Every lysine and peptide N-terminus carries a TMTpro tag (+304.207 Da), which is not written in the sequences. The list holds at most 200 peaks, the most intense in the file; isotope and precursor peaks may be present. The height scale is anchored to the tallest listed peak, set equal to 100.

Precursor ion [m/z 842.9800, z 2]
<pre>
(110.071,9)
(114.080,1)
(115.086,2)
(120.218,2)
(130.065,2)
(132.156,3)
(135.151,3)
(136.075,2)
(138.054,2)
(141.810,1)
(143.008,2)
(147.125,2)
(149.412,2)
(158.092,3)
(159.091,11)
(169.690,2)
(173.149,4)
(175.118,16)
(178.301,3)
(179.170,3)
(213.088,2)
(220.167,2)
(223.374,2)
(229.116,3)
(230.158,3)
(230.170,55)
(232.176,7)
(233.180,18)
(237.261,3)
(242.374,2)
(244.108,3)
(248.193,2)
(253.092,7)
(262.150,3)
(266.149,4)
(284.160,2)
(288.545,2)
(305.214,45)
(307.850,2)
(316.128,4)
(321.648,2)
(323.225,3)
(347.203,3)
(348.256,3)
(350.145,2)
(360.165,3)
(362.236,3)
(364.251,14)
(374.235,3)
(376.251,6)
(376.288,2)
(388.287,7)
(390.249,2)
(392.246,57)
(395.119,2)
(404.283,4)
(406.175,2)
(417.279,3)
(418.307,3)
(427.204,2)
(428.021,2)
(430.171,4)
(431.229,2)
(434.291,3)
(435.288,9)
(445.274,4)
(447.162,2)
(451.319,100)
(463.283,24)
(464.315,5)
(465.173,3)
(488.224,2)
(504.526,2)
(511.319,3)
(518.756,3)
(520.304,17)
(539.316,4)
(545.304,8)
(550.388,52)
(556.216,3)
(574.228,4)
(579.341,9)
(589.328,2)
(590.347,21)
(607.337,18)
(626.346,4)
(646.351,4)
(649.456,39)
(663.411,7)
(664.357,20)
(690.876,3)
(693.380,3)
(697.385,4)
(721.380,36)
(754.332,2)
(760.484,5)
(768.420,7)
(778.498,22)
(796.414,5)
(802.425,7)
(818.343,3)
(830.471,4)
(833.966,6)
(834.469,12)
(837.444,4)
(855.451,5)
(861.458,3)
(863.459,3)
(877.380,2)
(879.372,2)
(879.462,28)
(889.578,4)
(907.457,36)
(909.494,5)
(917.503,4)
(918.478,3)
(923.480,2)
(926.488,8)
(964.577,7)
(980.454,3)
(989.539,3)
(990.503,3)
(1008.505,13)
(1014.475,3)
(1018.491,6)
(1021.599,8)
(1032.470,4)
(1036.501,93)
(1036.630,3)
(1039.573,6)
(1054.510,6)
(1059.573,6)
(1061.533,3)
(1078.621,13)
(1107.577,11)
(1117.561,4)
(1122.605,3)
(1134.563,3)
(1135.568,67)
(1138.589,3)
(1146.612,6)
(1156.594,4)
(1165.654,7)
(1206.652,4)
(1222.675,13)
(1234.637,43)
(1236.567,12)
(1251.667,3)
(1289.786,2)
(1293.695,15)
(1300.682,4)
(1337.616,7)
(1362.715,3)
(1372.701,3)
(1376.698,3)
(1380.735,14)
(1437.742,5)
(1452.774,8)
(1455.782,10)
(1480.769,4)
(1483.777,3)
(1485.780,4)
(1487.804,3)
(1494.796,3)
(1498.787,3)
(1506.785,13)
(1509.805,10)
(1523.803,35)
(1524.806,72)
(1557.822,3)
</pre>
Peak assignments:
m/z 451.319: y1
m/z 1036.501: b8
m/z 1135.568: b9
m/z 392.246: b1
m/z 550.388: y2
m/z 305.214: whole tag
m/z 1234.637: b10
m/z 649.456: y3
m/z 721.380: b6
m/z 907.457: b7
m/z 879.462: a7
m/z 463.283: b2
m/z 778.498: y4
m/z 664.357: b5
m/z 607.337: b4
m/z 520.304: b3
m/z 364.251: a1
m/z 1078.621: y7
m/z 1222.675: y9
m/z 1008.505: a8
m/z 834.469: precursor-NH3^2+
m/z 1107.577: a9
m/z 159.091: imm. W
m/z 435.288: a2
m/z 579.341: a4
m/z 1021.599: y6
m/z 964.577: y5
m/z 1165.654: y8
m/z 1018.491: b8-H2O
m/z 833.966: precursor-H2O^2+
m/z 760.484: y4-H2O
m/z 1117.561: b9-H2O
m/z 646.351: b5-H2O
m/z 445.274: b2-H2O
m/z 430.171: int(GGWE)
m/z 316.128: int(WE)
m/z 693.380: a6
m/z 244.108: int(GW)
m/z 135.151: reporter
m/z 229.116: int(EV)
m/z 434.291: y1-NH3
m/z 589.328: b4-H2O
ID: SAGSGGWEVVK
Confidence: 0.99
Molecular formula: C63[13C]14H123N15[15N]4O22
Calculated monoisotopic mass: 1683.9441 Da
Precursor error: +0.8 ppm
Backbone bonds with an ion: 10 of 10
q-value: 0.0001
From protein: Transmembrane protein 214 (Tmem214, Q8BM55)
Protein positions: 5-15
Residues whose order the peaks leave open: none

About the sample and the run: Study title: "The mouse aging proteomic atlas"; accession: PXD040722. The analysed material came from Mus musculus. Conditions of this sample: strain: C57BL/6J; genotype: wild type; mixed in run: ages 6, 15, 24 and 30 months. Protease for the digest: trypsin. Instrument = Orbitrap Fusion Lumos.